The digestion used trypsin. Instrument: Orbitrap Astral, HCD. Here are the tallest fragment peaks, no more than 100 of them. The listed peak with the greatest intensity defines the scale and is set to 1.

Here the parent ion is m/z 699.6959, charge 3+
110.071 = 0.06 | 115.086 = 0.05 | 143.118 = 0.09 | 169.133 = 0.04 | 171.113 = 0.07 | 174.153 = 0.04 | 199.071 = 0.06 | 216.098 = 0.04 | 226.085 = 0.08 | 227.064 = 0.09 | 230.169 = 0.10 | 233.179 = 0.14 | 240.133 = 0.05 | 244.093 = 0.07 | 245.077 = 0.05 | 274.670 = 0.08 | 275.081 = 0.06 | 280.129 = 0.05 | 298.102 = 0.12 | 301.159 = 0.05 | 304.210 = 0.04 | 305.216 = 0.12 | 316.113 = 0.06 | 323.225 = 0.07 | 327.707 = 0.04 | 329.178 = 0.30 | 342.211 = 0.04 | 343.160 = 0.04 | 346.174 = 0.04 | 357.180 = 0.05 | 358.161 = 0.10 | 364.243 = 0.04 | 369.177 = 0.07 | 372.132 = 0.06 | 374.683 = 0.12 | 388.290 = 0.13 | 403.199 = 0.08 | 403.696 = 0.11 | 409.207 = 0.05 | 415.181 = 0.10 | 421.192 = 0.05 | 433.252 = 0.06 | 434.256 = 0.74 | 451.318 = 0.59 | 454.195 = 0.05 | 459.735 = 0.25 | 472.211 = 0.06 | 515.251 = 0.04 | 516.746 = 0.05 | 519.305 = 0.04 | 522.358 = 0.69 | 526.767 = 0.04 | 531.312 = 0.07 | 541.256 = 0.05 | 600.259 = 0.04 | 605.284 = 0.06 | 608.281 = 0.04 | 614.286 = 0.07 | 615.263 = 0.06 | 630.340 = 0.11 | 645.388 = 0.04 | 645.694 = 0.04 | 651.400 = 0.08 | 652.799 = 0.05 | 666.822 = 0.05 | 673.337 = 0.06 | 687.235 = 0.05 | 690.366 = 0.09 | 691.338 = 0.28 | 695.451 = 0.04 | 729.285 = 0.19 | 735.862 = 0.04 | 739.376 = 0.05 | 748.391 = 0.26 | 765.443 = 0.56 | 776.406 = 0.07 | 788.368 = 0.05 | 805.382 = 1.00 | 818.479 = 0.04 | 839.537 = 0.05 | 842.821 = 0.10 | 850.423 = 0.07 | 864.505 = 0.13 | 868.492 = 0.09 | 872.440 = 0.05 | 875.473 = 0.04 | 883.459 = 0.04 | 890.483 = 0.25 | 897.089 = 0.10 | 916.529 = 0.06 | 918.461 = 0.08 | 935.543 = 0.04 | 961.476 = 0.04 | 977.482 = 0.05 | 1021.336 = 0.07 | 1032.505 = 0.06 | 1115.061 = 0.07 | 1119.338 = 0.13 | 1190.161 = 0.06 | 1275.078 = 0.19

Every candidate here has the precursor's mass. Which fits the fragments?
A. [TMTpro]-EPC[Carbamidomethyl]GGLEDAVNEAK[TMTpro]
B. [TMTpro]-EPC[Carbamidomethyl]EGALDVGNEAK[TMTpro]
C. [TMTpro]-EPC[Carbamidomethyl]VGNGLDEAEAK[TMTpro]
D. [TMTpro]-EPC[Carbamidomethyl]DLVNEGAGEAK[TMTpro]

Candidate A: [TMTpro]-EPC[Carbamidomethyl]GGLEDAVNEAK[TMTpro]. The b and y ion matches total 11 for A, 7 for B, 7 for C and 6 for D.

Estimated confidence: almost certain
Fragment matches:
805.382 b5
434.256 b1
522.358 y2
451.318 y1
765.443 y4
691.338 b3
864.505 y5
298.102 internal-EDA-H2O
305.216 whole tag
358.161 internal-LED
415.181 internal-GLED
918.461 b6
651.400 y3
531.312 b2
673.337 b3-H2O
372.132 internal-PC[Carbamidomethyl]GG
316.113 internal-EDA
275.081 internal-C[Carbamidomethyl]GG
343.160 internal-VNE
935.543 y6